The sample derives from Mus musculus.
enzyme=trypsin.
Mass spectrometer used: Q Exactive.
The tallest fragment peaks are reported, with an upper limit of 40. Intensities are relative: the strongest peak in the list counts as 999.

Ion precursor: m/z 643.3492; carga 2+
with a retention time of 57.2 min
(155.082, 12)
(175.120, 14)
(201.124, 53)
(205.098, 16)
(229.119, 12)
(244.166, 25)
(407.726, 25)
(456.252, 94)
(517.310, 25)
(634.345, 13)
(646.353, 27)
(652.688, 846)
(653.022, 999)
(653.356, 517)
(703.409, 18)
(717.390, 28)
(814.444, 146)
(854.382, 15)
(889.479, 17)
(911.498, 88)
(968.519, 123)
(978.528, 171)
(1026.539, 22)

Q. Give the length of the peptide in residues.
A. It contains 12 residues.

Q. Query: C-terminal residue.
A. Arginine (R)

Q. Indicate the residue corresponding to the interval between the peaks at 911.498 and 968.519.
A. Measured gap 57.021 versus residue mass 57.021: a match to glycine (G).

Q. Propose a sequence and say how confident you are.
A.
1) FGIGPPAETIQR	confident, 99%

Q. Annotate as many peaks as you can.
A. y7 814.444, y9 968.519, y8^2 456.252, y8 911.498, y6 717.390, y5 646.353, y7^2 407.726, y4 517.310, b2 205.098, y1 175.120, parent-18^2 634.345